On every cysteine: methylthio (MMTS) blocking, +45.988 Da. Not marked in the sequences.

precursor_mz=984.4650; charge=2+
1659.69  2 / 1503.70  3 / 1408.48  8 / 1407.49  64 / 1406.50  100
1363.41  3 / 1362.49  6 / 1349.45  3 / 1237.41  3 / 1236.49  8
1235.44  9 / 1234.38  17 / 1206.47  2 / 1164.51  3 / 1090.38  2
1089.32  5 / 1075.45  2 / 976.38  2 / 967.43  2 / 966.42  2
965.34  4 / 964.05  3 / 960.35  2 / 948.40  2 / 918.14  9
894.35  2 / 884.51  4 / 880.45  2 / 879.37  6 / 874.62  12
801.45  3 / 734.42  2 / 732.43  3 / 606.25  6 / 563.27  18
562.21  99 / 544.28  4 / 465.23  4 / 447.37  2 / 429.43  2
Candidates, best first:
1. SLEEFKPEEFGLPPFSD - confident, 99%
Modifications: none; Chemical formula: C92H130N18O30; Share of listed intensity explained: 87%; Bond coverage: 10 of 16; Protein: Pseudouridine-5'-phosphatase (BEMITA_LOCUS11758, A0A9P0AJV4); Taxon: Bemisia tabaci; Precursor neutral mass: 1966.915 Da
Fragment matches:
ion	m/z
y4	465.23
y5-18	544.28
y5	562.21
y5 13C	563.27
b5	606.25
y7	732.43
b6	734.42
b15^2+	874.62
y8	879.37
y8 13C	880.45
y15^2+	884.51
b16^2+	918.14
b8	960.35
b9	1089.32
b9 13C	1090.38
y11	1234.38
y11 13C	1235.44
y12	1362.49
y12 13C	1363.41
b12	1406.50
b12 13C	1407.49
b13	1503.70

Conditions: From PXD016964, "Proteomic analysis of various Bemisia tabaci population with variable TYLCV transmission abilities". The sample is from Bemisia tabaci. Sample details: material: whole adult insects; medium: cotton seedlings. Proteolysis was carried out with trypsin. The mass spectrometer was LTQ Orbitrap Velos. Fragment m/z values are accurate only to about 0.5.